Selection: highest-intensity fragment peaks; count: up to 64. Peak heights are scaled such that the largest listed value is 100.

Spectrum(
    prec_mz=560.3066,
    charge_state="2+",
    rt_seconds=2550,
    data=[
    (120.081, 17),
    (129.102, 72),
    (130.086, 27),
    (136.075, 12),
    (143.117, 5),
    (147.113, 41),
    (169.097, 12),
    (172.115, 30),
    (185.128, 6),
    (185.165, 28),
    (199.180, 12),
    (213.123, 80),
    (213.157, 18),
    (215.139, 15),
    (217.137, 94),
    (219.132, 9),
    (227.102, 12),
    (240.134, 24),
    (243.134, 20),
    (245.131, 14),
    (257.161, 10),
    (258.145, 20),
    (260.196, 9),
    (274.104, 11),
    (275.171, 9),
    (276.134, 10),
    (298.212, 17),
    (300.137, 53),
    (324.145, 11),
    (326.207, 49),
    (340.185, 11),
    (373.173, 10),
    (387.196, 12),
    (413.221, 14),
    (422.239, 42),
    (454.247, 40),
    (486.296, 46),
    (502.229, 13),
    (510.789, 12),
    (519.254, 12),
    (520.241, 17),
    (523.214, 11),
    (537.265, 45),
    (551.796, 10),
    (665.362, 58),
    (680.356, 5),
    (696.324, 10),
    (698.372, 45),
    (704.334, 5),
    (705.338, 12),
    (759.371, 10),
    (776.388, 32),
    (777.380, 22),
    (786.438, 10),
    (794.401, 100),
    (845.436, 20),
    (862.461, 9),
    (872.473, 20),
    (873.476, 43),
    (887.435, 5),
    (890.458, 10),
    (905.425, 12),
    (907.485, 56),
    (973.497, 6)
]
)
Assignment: [Acetyl]-GLLEKDFQK (confident)
PTMs: acetylation on the N-terminus
Elemental formula: C51H82N12O16
Precursor mass error: +1.3 ppm
Backbone bonds with an ion: 8 of 8
Source protein: Serine hydroxymethyltransferase, cytosolic (SHMT1, P34896)
Protein positions: 412-420
Species: Homo sapiens
Observed mass: 1118.599 Da
Order not shown by the fragments: none
Ion assignments: imm. F (120.081), y1-18 (129.102), y1-17 (130.086), y1 (147.113), a2 (185.128), b2 (213.123), int LE-28 (215.139), int LE (243.134), y2-18 (257.161), y2-17 (258.145), y2 (275.171), int FQ (276.134), a3 (298.212), b3 (326.207), int EKD (373.173), y3 (422.239), y7^2+ (454.247), y8^2+ (510.789), y4-18 (519.254), y4-17 (520.241), y4 (537.265), p-17^2+ (551.796), y5 (665.362), b6-18 (680.356), b6 (698.372), y6-18 (776.388), y6-17 (777.380), y6 (794.401), b7 (845.436), y7-17 (890.458), y7 (907.485), b8 (973.497)

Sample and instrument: Sample: Homo sapiens. The protein sample was treated with trypsin for digestion. The method of fragmentation was HCD.